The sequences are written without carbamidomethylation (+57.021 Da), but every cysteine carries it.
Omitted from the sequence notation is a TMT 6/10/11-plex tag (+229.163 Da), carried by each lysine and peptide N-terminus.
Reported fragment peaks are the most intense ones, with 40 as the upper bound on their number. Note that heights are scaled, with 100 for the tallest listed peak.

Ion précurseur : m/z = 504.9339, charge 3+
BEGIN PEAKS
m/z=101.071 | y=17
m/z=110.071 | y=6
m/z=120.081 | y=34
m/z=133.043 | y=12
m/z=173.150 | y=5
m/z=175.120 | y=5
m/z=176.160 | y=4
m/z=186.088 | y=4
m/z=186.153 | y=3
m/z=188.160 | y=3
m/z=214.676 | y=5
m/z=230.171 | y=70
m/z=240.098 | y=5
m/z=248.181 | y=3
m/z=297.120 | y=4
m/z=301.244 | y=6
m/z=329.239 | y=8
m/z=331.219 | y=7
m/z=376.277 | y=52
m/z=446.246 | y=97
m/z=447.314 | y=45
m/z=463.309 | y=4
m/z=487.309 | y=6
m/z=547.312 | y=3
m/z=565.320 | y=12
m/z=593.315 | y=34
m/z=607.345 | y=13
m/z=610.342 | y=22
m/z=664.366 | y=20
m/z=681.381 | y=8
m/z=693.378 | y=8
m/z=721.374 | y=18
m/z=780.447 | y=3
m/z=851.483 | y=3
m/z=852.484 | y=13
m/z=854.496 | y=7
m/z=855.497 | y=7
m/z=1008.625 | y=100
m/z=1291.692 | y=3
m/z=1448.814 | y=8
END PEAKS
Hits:
  TDFQQGCAK 99%
Chemical formula: C59[13C]8H107N15[15N]2O20S
Bond coverage: 8 of 8
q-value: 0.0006
Protein match: Persulfide dioxygenase ETHE1, mitochondrial (ETHE1, O95571)
Protein positions: 164-172
Measured neutral mass: 1511.780 Da
Explained peaks: 101.071 is Imm-Q, 120.081 is Imm-F, 133.043 is Imm-C(cam), 186.088 is internal-QG, 230.171 is whole tag, 331.219 is b1, 376.277 is y1, 446.246 is b2, 447.314 is y2, 565.320 is a3, 593.315 is b3, 607.345 is y3, 664.366 is y4, 693.378 is a4, 721.374 is b4

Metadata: The biological material was derived from Homo sapiens. The sample: strain: iPSC line with NKX2-1 GFP and SFTPC tdTomato reporters; material: iPSC-derived alveolar epithelial type 2 cells; genotype: doxycycline-inducible KRAS G12D in AAVS1; extract: whole proteome; tmt mix: doxycycline vs vehicle. The enzyme used for digestion was trypsin. Instrument: Q Exactive HF-X. These are deconvoluted peaks, so an ion of higher charge, the precursor included, can appear at its 1+ m/z.